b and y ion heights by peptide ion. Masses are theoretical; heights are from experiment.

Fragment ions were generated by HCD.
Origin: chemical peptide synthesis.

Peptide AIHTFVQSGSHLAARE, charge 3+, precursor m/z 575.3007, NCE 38
148.060;14 (y1)
185.128;7 (b2)
188.103;2 (y3++)
322.187;52 (b3)
348.693;34 (y6++)
375.199;25 (y3)
392.209;8 (y7++)
420.720;5 (y8++)
423.235;12 (b4)
446.236;100 (y4)
464.236;18 (y9++)
471.246;4 (b9++)
528.265;12 (y10++)
559.320;95 (y5)
570.303;10 (b5)
577.799;20 (y11++)
583.291;5 (b11++)
651.333;16 (y12++)
669.372;7 (b6)
696.379;32 (y6)
701.857;11 (y13++)
770.387;3 (y14++)
783.411;14 (y7)
797.430;2 (b7)
840.432;31 (y8)
927.464;65 (y9)
1028.516;2 (b10)
1055.523;44 (y10)
1154.591;18 (y11)
1301.660;8 (y12)
1402.707;3 (y13)

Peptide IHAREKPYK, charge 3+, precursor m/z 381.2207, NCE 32
147.113;87 (y1)
251.150;44 (b2)
310.176;22 (y2)
407.229;38 (y3)
446.256;38 (y7++)
514.785;100 (y8++)

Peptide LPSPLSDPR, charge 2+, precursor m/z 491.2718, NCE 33
175.119;7 (y1)
211.144;8 (b2)
272.172;100 (y2)
298.176;5 (b3)
342.687;4 (y6++)
386.203;1 (y7++)
395.229;1 (b4)
434.730;3 (y8++)
474.231;2 (y4)
508.313;1 (b5)
587.315;2 (y5)
595.345;1 (b6)
684.367;14 (y6)
710.372;10 (b7)
771.400;12 (y7)
868.452;3 (y8)